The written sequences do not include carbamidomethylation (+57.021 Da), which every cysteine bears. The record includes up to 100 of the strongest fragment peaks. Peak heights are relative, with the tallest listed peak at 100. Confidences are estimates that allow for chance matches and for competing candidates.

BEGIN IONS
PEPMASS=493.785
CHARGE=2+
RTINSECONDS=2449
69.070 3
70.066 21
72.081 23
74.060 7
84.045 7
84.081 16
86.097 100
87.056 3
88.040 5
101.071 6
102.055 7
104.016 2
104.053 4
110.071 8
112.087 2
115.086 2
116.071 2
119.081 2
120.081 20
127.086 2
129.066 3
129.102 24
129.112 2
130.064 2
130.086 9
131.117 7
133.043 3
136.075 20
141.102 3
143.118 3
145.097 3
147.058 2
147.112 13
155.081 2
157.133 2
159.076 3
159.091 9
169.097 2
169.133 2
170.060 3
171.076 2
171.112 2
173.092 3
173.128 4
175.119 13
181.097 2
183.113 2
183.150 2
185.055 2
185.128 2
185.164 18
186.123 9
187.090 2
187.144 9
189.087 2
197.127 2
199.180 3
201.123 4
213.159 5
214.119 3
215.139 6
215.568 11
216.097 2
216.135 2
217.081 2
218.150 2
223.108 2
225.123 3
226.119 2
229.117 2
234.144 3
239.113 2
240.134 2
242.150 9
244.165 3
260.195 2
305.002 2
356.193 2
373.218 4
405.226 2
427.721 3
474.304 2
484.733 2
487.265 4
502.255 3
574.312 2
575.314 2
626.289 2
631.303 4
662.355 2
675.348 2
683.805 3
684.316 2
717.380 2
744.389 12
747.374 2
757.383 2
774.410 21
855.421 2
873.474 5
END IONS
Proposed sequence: IVGNESLVR
Probability: 98%
Explained intensity: 36%
Neutral mass: 985.555 Da
Residues whose order the peaks leave open: N4-E5, S6-V8
Peak identities: 72.081 -> imm(V); 84.045 -> imm(E-H2O); 86.097 -> imm(L/I); 87.056 -> imm(N); 102.055 -> imm(E); 112.087 -> imm(R-NH3); 129.112 -> imm(R); 175.119 -> y1; 185.164 -> a2; 213.159 -> b2; 474.304 -> y4; 717.380 -> y6; 757.383 -> y7-NH3; 774.410 -> y7; 873.474 -> y8

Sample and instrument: The enzyme used for digestion was trypsin. MS2 spectra: HCD, acquired on Q Exactive HF-X.